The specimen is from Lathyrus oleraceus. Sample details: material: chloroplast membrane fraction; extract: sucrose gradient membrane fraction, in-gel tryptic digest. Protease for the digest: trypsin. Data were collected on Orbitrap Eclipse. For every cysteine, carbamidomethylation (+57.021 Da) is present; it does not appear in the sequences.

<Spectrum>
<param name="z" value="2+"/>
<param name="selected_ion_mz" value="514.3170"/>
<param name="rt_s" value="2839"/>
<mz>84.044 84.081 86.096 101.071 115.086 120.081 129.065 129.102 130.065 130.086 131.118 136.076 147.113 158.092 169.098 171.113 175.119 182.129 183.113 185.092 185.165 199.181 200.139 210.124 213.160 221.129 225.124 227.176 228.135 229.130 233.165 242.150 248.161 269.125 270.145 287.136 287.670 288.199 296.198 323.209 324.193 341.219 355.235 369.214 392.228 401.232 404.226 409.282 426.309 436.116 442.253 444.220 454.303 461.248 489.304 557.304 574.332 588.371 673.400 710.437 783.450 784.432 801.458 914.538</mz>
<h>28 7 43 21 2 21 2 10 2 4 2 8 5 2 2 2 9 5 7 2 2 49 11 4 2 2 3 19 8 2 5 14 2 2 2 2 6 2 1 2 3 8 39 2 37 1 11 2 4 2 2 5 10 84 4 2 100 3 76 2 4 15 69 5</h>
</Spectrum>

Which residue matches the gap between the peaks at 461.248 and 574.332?
Measured gap 113.084 versus residue mass 113.084: a match to leucine or isoleucine (L/I).

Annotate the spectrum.
175.119 y1; 404.226 y4; 461.248 y5; 574.332 y6; 287.670 y6++; 673.400 y7; 801.458 y8; 401.232 y8++; 914.538 y9; 227.176 b2; 355.235 b3; 454.303 b4; 158.092 y1-NH3; 229.130 y2-NH3; 444.220 y5-NH3; 557.304 y6-NH3; 783.450 y8-H2O; 784.432 y8-NH3; 392.228 y8-H2O++; 199.181 a2; 426.309 a4; 171.113 internal-IG; 185.165 internal-VI-CO; 200.139 internal-QV-CO; 213.160 internal-VI; 228.135 internal-QV; 242.150 internal-LQ; 287.136 internal-GGTA; 341.219 internal-LQV; 84.044 imm. Q-NH3; 86.096 imm. L/I; 101.071 imm. Q

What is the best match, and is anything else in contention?
1) LLQVIGGTAR (near certain, 99%)